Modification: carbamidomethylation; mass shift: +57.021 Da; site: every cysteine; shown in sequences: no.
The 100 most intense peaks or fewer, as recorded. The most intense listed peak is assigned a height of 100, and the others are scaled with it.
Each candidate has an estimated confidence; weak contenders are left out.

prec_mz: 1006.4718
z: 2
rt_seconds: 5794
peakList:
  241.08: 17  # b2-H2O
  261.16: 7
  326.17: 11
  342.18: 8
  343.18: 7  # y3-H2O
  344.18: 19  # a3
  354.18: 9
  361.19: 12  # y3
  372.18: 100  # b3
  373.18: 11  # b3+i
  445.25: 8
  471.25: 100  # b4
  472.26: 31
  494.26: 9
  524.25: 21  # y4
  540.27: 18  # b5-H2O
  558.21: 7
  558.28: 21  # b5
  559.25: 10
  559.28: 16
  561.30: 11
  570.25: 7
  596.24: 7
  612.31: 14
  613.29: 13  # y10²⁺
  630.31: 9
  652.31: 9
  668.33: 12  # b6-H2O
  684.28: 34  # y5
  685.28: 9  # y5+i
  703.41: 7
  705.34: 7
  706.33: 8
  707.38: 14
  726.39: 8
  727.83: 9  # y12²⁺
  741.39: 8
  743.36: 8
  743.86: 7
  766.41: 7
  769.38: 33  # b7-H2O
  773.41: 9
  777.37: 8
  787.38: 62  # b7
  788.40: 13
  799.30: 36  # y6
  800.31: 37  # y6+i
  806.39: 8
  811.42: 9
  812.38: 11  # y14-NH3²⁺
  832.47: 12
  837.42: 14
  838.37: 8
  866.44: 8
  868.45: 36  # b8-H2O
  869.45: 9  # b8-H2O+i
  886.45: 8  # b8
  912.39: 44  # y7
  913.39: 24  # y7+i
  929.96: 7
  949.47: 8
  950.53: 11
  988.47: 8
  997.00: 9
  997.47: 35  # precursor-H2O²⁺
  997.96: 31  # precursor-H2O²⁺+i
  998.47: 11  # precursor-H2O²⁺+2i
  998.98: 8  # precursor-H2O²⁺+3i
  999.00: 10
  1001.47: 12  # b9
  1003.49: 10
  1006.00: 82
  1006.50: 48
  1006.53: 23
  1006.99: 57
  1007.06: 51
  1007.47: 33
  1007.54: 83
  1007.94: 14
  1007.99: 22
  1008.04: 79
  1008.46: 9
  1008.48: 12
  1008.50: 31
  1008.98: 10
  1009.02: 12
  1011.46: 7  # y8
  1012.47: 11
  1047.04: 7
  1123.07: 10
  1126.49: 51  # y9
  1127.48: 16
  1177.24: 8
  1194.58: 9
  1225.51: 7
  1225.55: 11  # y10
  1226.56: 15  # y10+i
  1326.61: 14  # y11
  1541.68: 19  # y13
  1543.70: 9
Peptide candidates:
- (+42.01)-TDIVSQTVDVLDCYEGR (99%)
Molecular formula: C84H134N22O33S; Mass error: +4.3 ppm; Share of listed intensity explained: 47%; Bond coverage: 12 of 16; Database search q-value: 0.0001; Measured neutral mass: 2010.929 Da

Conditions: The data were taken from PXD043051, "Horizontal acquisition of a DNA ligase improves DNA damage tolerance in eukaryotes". The biological source of the sample is Adineta vaga. Sample conditions: material: whole animal soluble protein extract. Digestion: trypsin. Run on timsTOF Pro.